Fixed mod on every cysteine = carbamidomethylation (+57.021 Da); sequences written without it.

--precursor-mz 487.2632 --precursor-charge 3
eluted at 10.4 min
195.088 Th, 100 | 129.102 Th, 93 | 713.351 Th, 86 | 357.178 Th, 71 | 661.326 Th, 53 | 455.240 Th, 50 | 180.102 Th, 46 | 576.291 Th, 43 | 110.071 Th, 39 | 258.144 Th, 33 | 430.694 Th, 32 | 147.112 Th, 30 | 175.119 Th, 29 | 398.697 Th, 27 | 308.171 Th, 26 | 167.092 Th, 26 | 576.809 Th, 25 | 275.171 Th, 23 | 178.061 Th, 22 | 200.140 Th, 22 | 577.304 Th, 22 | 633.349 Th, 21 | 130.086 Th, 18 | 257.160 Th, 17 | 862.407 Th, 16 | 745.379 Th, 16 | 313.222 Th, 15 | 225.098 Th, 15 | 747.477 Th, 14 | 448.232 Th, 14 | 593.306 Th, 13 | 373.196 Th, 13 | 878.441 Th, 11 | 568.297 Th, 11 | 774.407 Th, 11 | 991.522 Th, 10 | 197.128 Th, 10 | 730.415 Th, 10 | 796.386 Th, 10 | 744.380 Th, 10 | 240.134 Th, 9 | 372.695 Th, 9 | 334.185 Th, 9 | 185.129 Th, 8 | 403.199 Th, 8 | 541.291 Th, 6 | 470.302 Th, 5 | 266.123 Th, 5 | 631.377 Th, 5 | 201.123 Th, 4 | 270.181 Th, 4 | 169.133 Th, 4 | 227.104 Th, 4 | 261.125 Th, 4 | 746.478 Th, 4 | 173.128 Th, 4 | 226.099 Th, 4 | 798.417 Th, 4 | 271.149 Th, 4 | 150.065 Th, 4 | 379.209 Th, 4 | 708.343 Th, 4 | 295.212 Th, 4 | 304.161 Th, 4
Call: GHLAAAGNHKLDQK
Chance of being right: 90%
Mass error: -0.9 ppm | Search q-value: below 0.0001 | Protein: Endonuclease (100120468, A0A7M7Q263) | Protein positions: 186-199 | Precursor neutral mass: 1458.768 Da
Explained peaks: 110.071 (imm. H); 129.102 (y1-H2O); 130.086 (y1-NH3); 147.112 (y1); 167.092 (a2); 195.088 (b2); 257.160 (y2-H2O); 258.144 (y2-NH3); 275.171 (y2); 308.171 (b3); 357.178 (int. LDQ); 379.209 (b4); 541.291 (y10(2+)); 568.297 (y11-NH3(2+)); 576.809 (y11(2+)); 593.306 (b12(2+)); 631.377 (y5); 633.349 (y12(2+))

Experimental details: Source species: Nasonia vitripennis. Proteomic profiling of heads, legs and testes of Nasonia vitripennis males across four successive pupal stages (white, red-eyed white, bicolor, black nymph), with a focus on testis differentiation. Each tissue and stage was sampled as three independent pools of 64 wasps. Digested with trypsin. What were the spectra measured on? Q Exactive HF.